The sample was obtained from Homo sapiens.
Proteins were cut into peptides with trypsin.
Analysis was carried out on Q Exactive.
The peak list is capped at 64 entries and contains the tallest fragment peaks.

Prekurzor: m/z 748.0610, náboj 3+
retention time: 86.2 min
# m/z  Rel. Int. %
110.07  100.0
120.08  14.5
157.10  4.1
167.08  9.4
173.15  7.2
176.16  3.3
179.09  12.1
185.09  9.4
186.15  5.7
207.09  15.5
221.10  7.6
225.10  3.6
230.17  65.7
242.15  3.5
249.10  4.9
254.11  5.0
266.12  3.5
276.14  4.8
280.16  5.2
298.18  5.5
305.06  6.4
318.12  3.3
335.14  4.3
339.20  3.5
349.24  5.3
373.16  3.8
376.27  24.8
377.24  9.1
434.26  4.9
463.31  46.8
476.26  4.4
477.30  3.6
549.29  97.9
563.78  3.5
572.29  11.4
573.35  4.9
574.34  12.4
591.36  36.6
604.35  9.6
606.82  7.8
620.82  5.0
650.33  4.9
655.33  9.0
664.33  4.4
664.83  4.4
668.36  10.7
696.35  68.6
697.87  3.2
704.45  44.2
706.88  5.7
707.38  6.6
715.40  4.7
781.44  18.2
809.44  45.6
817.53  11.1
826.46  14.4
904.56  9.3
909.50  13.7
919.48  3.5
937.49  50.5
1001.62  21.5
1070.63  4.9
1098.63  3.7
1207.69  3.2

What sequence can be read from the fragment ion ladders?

Precursor m/z 748.0610 at 3+ works out to 2241.161 Da neutral mass.

Here is the y series, read from the C-terminus and starting from water plus a proton (19.018):
y1 376.27: +357.25 = K(+229.16)
y2 463.31: +87.04 = S
y3 591.36: +128.05 = Q
y4 704.45: +113.09 = L/I
y5 817.53: +113.08 = L/I
y6 904.56: +87.03 = S
y7 1001.62: +97.06 = P
Step from the final y ion to the whole peptide (MH+): 1240.55 = unidentified residues

b ladder from the N-terminus, baseline proton = 1.007:
b1 377.24: +376.23 = F with the terminal +229.16
b2 434.26: +57.02 = G
b3 549.29: +115.03 = D
b4 696.35: +147.06 = F
b5 809.44: +113.09 = L/I
b6 937.49: +128.05 = Q

Joining the ladders at b 937.49 and y 1001.62: 304.07 = unidentified residues

Combined: [TMT6plex]-FGDFLQ<304.07>PSLLQSK[TMT6plex]. These steps give only the mass of each gap. I and L are not distinguished.

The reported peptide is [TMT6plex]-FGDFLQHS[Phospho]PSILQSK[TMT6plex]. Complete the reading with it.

Gap 304.07 -> HS[Phospho] (304.057)
Whole peptide: calculated 2241.160 Da, measured 2241.161.

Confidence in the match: secure, 99%
Assignments: y1 at 376.27 | y2 at 463.31 | y3 at 591.36 | y4 at 704.45 | y5 at 817.53 | y6 at 904.56 | y7 at 1001.62 | b1 at 377.24 | b2 at 434.26 | b3 at 549.29 | b4 at 696.35 | b5 at 809.44 | b6 at 937.49 | y3-H2O at 573.35 | y3-NH3 at 574.34 | y8-H3PO4 at 1070.63 | y9-H3PO4 at 1207.69 | y9-H3PO4++ at 604.35 | b6-H2O at 919.48 | b8-H3PO4++ at 572.29 | b9-H3PO4++ at 620.82 | b10-H3PO4++ at 664.33 | a1 at 349.24 | a4 at 668.36 | a5 at 781.44 | a6 at 909.50 | p-H3PO4+++ at 715.40 | int. PS-CO at 157.10 | int. PS-H2O at 167.08 | int. PS at 185.09 | int. LQ at 242.15 | int. QH at 266.12 | int. PSI-H2O at 280.16 | int. PSI at 298.18 | int. HS[Phospho] at 305.06 | Imm-H at 110.07 | Imm-F at 120.08 | cleaved tag at 230.17 | b10-H3PO4++ isotope at 664.83